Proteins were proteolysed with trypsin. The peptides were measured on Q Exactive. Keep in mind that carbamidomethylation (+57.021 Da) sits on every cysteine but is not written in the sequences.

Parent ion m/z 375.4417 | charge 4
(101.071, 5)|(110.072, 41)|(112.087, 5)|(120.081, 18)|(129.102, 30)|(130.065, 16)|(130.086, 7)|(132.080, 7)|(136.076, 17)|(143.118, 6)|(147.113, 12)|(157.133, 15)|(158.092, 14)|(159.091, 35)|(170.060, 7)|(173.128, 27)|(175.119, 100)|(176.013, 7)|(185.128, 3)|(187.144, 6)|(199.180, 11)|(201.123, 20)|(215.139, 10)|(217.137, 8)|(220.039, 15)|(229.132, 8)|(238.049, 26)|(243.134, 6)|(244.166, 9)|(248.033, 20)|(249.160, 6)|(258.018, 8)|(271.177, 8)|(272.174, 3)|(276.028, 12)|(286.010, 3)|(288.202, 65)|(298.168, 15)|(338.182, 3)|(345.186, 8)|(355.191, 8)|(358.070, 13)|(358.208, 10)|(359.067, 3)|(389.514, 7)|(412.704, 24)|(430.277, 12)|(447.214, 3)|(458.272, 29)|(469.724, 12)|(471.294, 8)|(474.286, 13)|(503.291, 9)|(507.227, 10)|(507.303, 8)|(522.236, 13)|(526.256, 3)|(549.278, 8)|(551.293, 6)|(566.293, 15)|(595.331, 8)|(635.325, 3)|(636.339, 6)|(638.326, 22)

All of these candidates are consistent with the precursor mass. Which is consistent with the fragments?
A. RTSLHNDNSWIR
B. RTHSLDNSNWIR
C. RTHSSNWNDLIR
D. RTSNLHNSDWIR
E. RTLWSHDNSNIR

A, i.e. RTSLHNDNSWIR. A count of matched b and y ions gives 11 for A, 7 for B, 2 for C, 5 for D and 2 for E.

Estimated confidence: secure
Assigned peaks: 110.07 is H immonium, 112.09 is R-NH3 immonium, 158.09 is y1-NH3, 159.09 is W immonium, 173.13 is internal-SL-CO, 175.12 is y1, 201.12 is internal-SL, 229.13 is y3-NH3++, 271.18 is y2-NH3, 288.20 is y2, 298.17 is b5++, 338.18 is y5++, 345.19 is b3, 355.19 is b6++, 412.70 is b7++, 430.28 is a4, 458.27 is b4, 469.72 is b8++, 474.29 is y3, 595.33 is b5